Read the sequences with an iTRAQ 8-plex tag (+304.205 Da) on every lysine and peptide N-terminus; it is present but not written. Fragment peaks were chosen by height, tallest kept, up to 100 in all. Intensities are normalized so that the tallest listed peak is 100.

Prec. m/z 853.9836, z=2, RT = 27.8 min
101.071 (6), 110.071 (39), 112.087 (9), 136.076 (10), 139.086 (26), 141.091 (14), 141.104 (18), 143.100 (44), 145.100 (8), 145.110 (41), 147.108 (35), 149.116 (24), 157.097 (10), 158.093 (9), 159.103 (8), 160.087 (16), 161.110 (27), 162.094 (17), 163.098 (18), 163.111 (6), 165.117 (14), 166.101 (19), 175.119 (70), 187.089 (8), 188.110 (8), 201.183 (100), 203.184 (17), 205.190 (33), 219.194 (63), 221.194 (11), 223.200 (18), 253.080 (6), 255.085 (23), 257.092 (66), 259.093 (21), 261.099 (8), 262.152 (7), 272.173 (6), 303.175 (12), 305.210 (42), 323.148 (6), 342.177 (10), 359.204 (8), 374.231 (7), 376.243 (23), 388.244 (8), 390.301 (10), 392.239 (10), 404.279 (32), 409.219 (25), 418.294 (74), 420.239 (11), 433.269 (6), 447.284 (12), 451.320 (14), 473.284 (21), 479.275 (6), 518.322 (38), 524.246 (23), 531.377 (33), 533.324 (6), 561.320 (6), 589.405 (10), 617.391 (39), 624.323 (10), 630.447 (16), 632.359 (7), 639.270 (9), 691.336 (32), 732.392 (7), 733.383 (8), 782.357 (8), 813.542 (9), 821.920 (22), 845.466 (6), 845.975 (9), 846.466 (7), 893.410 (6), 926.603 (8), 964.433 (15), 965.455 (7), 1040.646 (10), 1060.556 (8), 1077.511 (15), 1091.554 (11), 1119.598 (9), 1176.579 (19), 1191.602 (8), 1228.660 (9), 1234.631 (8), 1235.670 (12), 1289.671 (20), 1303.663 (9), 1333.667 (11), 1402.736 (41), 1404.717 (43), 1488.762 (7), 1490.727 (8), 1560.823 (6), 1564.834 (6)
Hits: {"LIVLASDGSSTPSR": 0.99}
Modified residues: only the fixed ones
Molecular formula: C66[13C]7H127N20[15N]O25
Calculated monoisotopic mass: 1705.9517 Da
Mass error: +0.5 ppm
Explained intensity: 22%
Cleavages seen: 9 of 13
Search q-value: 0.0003
Neutral mass: 1705.953 Da
Order taken from the database: S6-D7, G8-T11
Marked peaks: 175.12 (y_1+ +R), 262.15 (y_2+ +S), 359.20 (y_3+ +P), 691.34 (y_7+), 893.41 (y_9+ +SD), 964.43 (y_10+ +A), 1077.51 (y_11+ +L), 1176.58 (y_12+ +V), 1289.67 (y_13+ +I), 418.29 (b_1+ +L), 531.38 (b_2+ +I), 630.45 (b_3+ +V), 158.09 (y_1-NH3+), 342.18 (y_3-NH3+), 390.30 (a_1+), 845.47 (prec-NH3++), 112.09 (immonium R-NH3), 305.21 (cleaved tag), 845.98 (prec-NH3++ 13C)

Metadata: Sample organism: Acanthochromis polyacanthus. Conditions of this sample: material: whole brain; time: juvenile, 5 weeks old; extract: protein, tryptic peptides, SCX fractionated; mixed channels: control and elevated CO2 (short-term, long-term, inter-generational) for sensitive and tolerant parental phenotypes. The proteins underwent trypsin digestion. Spectrometer: Q Exactive HF.